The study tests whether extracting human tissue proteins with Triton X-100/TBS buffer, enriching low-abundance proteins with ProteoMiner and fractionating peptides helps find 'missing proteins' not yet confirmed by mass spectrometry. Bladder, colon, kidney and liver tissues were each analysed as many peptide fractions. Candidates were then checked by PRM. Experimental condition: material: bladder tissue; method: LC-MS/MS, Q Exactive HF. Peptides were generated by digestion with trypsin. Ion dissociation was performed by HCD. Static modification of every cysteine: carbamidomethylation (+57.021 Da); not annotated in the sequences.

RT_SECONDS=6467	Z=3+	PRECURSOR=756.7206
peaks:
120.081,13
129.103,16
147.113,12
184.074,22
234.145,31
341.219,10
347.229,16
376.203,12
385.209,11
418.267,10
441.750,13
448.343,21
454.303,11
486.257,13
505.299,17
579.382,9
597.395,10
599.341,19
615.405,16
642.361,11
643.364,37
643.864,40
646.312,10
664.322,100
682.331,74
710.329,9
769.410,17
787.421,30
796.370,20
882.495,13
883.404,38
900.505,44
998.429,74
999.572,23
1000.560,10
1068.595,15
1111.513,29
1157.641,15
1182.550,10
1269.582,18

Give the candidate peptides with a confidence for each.
KDEIITSLVSALDSMCSALSK
How sure: near certain, 99%

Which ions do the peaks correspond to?
129.10 [y1-H2O]; 147.11 [y1]; 234.15 [y2]; 347.23 [y3]; 385.21 [b7-H2O^2]; 418.27 [y4]; 441.75 [b8-H2O^2]; 486.26 [b4]; 505.30 [y5]; 599.34 [b5]; 769.41 [b7-H2O]; 787.42 [b7]; 796.37 [y7]; 882.50 [b8-H2O]; 883.40 [y8]; 900.51 [b8]; 998.43 [y9]; 999.57 [b9]; 1068.60 [b10-H2O]; 1111.51 [y10]; 1157.64 [b11]; 1182.55 [y11]; 1269.58 [y12]

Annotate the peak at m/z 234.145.
m/z 234.145 = y2; the last 2 residues (SK), charge 1+.

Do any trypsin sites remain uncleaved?
After K1; 1 in total.

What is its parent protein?
General transcription factor II-I repeat domain-containing protein 1 (GTF2IRD1, Q9UHL9), residues 27 to 47.

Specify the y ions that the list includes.
y1, y2, y3, y4, y5, y7, y8, y9, y10, y11 and y12.